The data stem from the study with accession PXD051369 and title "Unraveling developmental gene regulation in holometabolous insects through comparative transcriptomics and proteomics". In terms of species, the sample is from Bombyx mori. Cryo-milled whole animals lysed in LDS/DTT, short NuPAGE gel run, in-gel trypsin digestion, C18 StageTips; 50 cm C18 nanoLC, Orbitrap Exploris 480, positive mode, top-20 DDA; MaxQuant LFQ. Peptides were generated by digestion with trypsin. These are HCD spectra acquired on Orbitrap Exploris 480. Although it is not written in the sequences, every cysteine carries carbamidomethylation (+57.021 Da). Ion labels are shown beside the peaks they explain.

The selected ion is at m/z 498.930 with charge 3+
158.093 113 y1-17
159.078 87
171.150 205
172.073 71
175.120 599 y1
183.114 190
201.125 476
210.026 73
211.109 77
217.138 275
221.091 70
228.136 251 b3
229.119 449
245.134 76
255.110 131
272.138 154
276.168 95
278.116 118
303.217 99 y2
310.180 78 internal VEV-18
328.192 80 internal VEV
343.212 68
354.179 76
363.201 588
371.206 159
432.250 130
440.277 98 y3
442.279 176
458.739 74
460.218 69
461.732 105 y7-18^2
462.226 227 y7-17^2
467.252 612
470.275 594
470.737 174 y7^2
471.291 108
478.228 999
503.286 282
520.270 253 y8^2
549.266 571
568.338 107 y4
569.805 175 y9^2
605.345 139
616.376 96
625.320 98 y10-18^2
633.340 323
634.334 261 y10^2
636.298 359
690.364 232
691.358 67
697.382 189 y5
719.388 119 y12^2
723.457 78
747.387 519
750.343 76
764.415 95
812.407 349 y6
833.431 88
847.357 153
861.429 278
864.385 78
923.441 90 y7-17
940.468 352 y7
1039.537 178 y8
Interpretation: GAVEVVQDEQHKR
Assignment confidence: high
Chemical formula: C62H103N21O22
Monoisotopic mass: 1493.7587 Da
Explained intensity: 29%
Probable second peptide in the scan: DRVVYGGNSADSTR (3+), giving 272.138 -> b2, 276.168 -> y2, 363.201 -> y3, 371.206 -> b3, 470.275 -> b4, 478.228 -> y4, 549.266 -> y5, 633.340 -> b5, 636.298 -> y6, 690.364 -> b6, 747.387 -> b7, 750.343 -> y7, 861.429 -> b8, 864.385 -> y9